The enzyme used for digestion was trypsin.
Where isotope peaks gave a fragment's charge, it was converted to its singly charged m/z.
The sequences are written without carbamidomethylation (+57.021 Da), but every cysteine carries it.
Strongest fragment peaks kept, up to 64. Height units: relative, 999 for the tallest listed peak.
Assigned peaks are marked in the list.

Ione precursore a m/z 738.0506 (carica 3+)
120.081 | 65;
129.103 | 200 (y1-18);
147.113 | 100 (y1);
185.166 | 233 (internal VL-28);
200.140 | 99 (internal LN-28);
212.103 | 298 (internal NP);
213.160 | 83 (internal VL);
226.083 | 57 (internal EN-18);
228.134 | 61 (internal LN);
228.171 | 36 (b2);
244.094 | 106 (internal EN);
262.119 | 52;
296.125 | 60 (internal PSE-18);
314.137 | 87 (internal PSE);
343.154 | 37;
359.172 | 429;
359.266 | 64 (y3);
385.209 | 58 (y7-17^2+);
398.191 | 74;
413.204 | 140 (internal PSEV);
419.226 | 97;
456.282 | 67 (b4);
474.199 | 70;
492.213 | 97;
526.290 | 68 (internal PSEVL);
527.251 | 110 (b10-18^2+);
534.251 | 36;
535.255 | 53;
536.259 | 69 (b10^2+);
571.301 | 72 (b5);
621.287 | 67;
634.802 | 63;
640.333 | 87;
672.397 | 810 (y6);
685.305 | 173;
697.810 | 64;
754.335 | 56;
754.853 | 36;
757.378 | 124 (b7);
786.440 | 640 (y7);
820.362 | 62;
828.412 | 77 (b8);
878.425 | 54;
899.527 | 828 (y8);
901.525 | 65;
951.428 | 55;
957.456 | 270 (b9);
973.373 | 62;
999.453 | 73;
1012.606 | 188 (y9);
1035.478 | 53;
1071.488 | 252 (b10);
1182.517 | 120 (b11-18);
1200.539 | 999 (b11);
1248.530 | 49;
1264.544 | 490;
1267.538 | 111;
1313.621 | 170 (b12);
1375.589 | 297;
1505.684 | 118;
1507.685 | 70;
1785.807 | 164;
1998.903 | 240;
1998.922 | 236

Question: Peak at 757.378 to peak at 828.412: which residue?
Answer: Peak-to-peak difference 71.034; matches alanine (A), residue mass 71.037.

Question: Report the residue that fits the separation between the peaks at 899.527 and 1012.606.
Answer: A difference of 113.079 is observed; it matches leucine or isoleucine (L/I), residue mass 113.084.

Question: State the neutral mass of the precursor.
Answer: Evaluating 3 × (m/z − 1.00728) gives 2211.130 Da.

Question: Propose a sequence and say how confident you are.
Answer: VKIDN[Deamidated]GEAENEILNPSEVLK - near certain, 98%

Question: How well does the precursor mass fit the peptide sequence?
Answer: Error +1.3 ppm vs. calculated m/z 738.0496.

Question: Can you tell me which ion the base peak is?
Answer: The identity of the m/z 1200.539 peak is b11: the first 11 residues (VKIDNGEAENE), charge 1+.